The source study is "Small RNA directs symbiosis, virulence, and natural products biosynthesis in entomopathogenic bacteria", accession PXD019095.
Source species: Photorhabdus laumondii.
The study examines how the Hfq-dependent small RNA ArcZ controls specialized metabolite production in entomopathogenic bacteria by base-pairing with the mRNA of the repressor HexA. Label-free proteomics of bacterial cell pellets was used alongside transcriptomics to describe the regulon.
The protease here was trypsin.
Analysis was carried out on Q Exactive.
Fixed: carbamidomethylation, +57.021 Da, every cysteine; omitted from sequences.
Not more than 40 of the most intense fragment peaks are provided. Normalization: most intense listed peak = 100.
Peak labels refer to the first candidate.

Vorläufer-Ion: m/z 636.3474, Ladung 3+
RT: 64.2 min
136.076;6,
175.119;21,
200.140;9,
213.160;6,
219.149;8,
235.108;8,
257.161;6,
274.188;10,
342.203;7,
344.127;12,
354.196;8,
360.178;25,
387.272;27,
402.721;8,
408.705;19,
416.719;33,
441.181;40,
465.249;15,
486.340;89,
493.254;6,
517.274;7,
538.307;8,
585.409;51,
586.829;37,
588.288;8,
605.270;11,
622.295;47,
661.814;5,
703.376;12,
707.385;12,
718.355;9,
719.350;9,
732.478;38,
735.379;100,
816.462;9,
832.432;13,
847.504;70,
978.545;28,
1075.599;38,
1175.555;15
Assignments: y1 +R 175.119, y2 +V 274.188, y3 +L 387.272, y4 +V 486.340, y5 +V 585.409, y6 +F 732.478, y7 +D 847.504, y8 +M 978.545, y9 +P 1075.599, y9^2+ 538.307, y10^2+ +P 586.829, b4 493.254, b5 +E 622.295, b6 +L 735.379, b7 +P 832.432, b7^2+ 416.719, b8^2+ +P 465.249, b10 +MD 1175.555, b11^2+ +F 661.814, y2-17 257.161, b5-17 605.270, b6-17 718.355, a2 200.140, a6 707.385, internal-VL 213.160, internal-PMD 344.127, internal-PPMD 441.181
Shortlist:
* LNQHELPPMDFVVLVR 0.99
Error: +3.6 ppm
Bonds covered: 12 of 15
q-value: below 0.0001
Taxon: Photorhabdus laumondii